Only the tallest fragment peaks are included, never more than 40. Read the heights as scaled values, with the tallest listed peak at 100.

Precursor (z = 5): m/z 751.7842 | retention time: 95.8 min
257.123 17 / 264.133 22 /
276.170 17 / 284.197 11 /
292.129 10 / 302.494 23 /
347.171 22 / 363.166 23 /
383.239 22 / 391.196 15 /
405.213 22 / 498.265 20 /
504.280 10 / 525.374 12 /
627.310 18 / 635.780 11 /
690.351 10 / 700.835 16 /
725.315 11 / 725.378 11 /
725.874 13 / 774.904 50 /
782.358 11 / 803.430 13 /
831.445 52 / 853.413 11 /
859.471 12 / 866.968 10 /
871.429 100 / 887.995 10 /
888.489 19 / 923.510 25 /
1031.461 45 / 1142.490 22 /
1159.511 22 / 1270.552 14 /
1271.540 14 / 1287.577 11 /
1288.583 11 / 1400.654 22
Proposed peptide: FKDLGEENFK(cam)ALVLIAFAQYLQQC(cam)PFEDHVK
Probability correct: 40%
Also possible: FKDLGEE(cam)NFKALVLIAFAQYLQQC(cam)PFEDHVK (confidence 25%)
Interpreted peaks (first sequence): 871.43 = y7 | 831.45 = b14²⁺ | 774.90 = b13²⁺ | 1031.46 = y8 | 923.51 = b16²⁺ | 363.17 = internal AQY | 1159.51 = y9 | 347.17 = internal FAQ | 405.21 = internal QYL | 1142.49 = y9-NH3 | 264.13 = internal QY-CO | 1400.65 = y11 | 383.24 = y3 | 498.27 = y4 | 888.49 = b15²⁺ iso1 | 627.31 = y5 | 276.17 = b2 | 257.12 = internal QQ | 700.84 = y11²⁺ | 391.20 = b3 | 1270.55 = y10-NH3 | 725.87 = b12²⁺ iso1 | 1288.58 = y10 iso1 | 853.41 = y7-H2O | 1287.58 = y10 | 725.38 = b12²⁺ | 782.36 = y12²⁺ | 284.20 = internal ALV | 635.78 = y10-NH3²⁺ | 690.35 = b6 | 292.13 = internal QY | 888.00 = b15²⁺ | 504.28 = b4

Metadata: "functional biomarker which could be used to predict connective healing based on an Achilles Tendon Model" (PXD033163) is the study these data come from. The sample derives from Homo sapiens. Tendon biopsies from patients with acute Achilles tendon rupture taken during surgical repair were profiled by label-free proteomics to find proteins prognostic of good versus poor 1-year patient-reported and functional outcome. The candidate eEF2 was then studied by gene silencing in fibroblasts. Conditions of this sample: material: Achilles tendon biopsy; clinical group: acute Achilles tendon rupture; method: C18 nanoLC, Q Exactive HF, data-dependent HCD. The enzyme used for digestion was trypsin. Fragmentation by HCD.